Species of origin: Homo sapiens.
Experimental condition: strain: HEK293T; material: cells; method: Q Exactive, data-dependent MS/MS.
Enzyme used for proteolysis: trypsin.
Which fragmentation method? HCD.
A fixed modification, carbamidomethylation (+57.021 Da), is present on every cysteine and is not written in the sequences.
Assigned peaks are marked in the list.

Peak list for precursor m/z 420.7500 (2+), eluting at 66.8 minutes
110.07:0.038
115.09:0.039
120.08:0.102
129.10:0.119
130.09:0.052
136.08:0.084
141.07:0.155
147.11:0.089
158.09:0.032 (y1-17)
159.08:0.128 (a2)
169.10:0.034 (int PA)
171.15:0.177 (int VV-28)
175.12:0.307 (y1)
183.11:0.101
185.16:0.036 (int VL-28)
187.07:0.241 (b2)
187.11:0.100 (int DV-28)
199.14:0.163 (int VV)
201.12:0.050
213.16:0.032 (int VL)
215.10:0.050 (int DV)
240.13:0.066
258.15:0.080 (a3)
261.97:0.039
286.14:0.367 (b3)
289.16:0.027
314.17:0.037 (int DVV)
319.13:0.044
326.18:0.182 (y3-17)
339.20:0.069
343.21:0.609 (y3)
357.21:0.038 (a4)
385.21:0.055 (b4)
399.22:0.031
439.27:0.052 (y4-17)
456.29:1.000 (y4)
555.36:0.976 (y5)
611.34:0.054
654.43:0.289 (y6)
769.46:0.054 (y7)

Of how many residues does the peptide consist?
Length: 8 residues.

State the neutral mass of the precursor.
839.485 Da, where the mass equals 2 times (m/z − 1.00728).

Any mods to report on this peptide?
None to report.

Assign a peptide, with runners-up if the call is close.
ADVVLPAR - confident

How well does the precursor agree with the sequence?
The calculated m/z comes out at 420.7505, for an error of -1.3 ppm.

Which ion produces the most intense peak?
The peak at m/z 456.29 belongs to y4, i.e. the last 4 residues (LPAR), charge 1+.

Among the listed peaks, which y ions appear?
y1, y3, y4, y5, y6 and y7.